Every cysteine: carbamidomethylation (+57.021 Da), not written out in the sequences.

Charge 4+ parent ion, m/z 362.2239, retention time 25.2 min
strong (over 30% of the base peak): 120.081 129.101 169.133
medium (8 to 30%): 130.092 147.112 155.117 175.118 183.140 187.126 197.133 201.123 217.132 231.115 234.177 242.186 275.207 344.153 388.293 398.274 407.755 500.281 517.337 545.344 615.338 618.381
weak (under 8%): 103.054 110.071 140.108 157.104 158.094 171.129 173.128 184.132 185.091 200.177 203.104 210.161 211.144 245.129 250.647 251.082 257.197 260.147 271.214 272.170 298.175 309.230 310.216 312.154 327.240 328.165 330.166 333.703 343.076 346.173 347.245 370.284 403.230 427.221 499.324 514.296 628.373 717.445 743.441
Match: KVVAFSPVTELKK
Confidence in the match: confident, 99%
Formula: C68H116N16O18; Monoisotopic mass: 1444.8654 Da; Precursor error: +0.8 ppm; Matched intensity: 53%; Bond coverage: 10 of 12; Stretches of unproven order: K1-V3
Matched peaks: 120.081 is immonium F; 129.101 is y1-H2O; 618.381 is y5; 398.274 is b4; 147.112 is y1; 275.207 is y2; 545.344 is b5; 517.337 is y4; 155.117 is b3-H2O++; 388.293 is y3; 407.755 is y7++; 272.170 is y7+++; 717.445 is y6; 370.284 is y3-H2O; 427.221 is internal-PVTE; 327.240 is b3; 211.144 is b2-NH3; 309.230 is b3-H2O; 312.154 is internal-VTE-H2O; 200.177 is a2; 298.175 is internal-PVT; 330.166 is internal-VTE; 257.197 is y2-H2O; 310.216 is b3-NH3; 210.161 is b2-H2O; 499.324 is y4-H2O

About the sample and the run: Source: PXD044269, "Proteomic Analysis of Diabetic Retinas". Species of origin: Mus musculus. Conditions of this sample: strain: C57BL/6J; material: retina; extract: global proteome (no glycan enrichment). Protein cleavage by trypsin. MS used: LTQ Orbitrap Velos.